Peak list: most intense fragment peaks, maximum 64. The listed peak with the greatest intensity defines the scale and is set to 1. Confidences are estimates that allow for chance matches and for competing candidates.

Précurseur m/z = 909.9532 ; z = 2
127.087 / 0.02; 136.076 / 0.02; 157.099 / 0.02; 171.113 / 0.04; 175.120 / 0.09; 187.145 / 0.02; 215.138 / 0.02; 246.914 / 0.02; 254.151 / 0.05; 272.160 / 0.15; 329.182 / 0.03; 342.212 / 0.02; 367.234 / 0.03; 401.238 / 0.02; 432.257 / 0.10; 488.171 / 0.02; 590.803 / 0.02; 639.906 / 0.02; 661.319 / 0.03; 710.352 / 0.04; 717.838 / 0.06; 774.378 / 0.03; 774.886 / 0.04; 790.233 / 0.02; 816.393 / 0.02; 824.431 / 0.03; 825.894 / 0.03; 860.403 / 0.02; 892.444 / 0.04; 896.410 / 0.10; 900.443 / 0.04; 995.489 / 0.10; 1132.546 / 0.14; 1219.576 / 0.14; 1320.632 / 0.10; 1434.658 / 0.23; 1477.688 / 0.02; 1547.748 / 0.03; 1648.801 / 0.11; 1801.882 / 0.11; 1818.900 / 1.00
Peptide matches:
#1 GITINTSHVE(cam)YDSAVR, probability 0.70
Annotation: 136.08 is Imm-Y | 171.11 is b2 | 175.12 is y1 | 187.15 is internal-IT-CO | 215.14 is internal-IT | 254.15 is b3-H2O | 272.16 is b3 | 329.18 is internal-TIN | 367.23 is b4-H2O | 432.26 is y4 | 710.35 is y6 | 717.84 is y12^2 | 774.38 is y13^2 | 774.89 is y13^2 13C | 816.39 is y14-NH3^2 | 824.43 is b8 | 896.41 is y7 | 995.49 is y8 | 1132.55 is y9 | 1219.58 is y10 | 1320.63 is y11 | 1434.66 is y12 | 1547.75 is y13 | 1648.80 is y14 | 1818.90 is precursor

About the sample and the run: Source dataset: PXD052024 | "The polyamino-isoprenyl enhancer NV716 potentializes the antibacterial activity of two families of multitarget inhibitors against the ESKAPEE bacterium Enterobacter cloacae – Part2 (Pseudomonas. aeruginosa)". Sample origin: Pseudomonas aeruginosa BWHPSA046. Recorded for this sample: strain: PAO1; material: total cell lysate; extract: streptavidin enrichment of desthiobiotin-clicked proteins. Protein digestion was performed with trypsin. The experiment used Q Exactive Plus as its mass spectrometer. Peaks come from MaxQuant's processed lists, in which most multiply charged fragments are given as 1+.